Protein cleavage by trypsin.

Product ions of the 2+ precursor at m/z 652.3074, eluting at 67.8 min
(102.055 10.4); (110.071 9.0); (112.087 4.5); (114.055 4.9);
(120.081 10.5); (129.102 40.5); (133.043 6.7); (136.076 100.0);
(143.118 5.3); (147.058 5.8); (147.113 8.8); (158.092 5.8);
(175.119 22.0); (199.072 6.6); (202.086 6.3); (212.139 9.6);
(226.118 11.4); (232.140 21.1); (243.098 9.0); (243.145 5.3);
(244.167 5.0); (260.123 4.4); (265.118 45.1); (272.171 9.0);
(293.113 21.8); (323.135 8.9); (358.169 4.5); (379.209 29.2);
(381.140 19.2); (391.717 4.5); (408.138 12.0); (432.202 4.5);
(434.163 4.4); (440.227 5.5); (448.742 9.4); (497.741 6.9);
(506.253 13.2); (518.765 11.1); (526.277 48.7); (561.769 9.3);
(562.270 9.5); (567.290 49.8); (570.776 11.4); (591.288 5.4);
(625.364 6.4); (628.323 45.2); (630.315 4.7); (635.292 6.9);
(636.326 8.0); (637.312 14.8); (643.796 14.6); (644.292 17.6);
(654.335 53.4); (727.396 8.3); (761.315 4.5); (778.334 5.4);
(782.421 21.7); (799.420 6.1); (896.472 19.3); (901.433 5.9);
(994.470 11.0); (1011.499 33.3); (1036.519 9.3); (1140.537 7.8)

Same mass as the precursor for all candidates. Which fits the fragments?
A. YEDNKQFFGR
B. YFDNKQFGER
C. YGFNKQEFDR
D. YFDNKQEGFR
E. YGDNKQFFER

The answer is A.

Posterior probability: 99%
Fragment matches:
| m/z | ion |
|---|---|
| 136.076 | imm(Y) |
| 654.335 | y5 |
| 526.277 | y4 |
| 265.118 | a2 |
| 1011.499 | y8 |
| 379.209 | y3 |
| 175.119 | y1 |
| 293.113 | b2 |
| 232.140 | y2 |
| 896.472 | y7 |
| 644.292 | parent-NH3++ M+1 |
| 637.312 | y5-NH3 |
| 643.796 | parent-NH3++ |
| 506.253 | y8++ |
| 408.138 | b3 |
| 570.776 | y9++ |
| 994.470 | y8-NH3 |
| 120.081 | imm(F) |
| 102.055 | imm(E) |
| 562.270 | y9-H2O++ M+1 |
| 448.742 | y7++ |
| 561.769 | y9-H2O++ |
| 1140.537 | y9 |
| 497.741 | y8-NH3++ |
| 158.092 | y1-NH3 |
| 440.227 | y7-NH3++ |
| 778.334 | b6 |
| 243.145 | int(NK) |
| 761.315 | b6-NH3 |
| 391.717 | y6++ |
| 112.087 | imm(R-NH3) |
| 358.169 | int(DNK) |